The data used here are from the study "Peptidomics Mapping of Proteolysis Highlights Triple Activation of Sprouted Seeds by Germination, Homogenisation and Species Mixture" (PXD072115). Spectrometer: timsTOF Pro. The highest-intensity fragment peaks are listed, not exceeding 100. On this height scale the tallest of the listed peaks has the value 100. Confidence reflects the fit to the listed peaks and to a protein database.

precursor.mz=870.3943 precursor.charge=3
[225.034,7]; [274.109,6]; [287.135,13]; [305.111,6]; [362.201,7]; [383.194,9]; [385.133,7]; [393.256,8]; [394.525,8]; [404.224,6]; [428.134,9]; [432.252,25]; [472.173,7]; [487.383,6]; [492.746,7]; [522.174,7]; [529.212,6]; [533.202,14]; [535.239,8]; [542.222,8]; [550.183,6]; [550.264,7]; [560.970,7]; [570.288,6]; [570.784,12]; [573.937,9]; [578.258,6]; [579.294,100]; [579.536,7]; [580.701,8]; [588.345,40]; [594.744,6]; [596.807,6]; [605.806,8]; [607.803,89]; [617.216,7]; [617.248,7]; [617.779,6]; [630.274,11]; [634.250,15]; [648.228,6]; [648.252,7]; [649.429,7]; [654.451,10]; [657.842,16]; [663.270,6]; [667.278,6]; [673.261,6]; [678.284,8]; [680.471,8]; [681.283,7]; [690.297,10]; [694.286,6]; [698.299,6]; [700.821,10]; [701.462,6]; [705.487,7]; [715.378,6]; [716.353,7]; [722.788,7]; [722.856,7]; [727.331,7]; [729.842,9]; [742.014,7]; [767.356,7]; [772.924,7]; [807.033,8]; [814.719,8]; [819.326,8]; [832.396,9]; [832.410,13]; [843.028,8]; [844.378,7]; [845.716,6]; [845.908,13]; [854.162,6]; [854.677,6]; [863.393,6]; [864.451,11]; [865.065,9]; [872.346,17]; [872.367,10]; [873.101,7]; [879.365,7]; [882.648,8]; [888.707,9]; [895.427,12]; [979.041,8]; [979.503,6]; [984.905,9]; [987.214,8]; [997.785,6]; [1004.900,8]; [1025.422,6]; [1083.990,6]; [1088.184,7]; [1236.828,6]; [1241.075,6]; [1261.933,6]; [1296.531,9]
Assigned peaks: b3 (274.109); internal-TGQ (287.135); internal-GPLD (383.194); b4-NH3 (385.133); y4 (432.252); b5 (533.202); y11-H2O 2+ (570.288); y11-NH3 2+ (570.784); y11 2+ (579.294); y6 (588.345); y12 2+ (607.803); b6-NH3 (617.216); b6 (634.250); b7-H2O (673.261); b8 (819.326); y8 (832.410); b12 (1296.531)
Rank 1: ASDQMTGQTFNDVGPLDDEGVTRVG, probability 0.90
Modifications: none
Molecular formula: C107H169N31O43S
Monoisotopic mass: 2608.1711 Da
Precursor mass error: -3.9 ppm
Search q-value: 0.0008
Protein: Late embryogenesis abundant protein At3g53040-like (LOC101494467, A0A1S2Y0W2)
Taxon: Cicer arietinum
Neutral mass: 2608.161 Da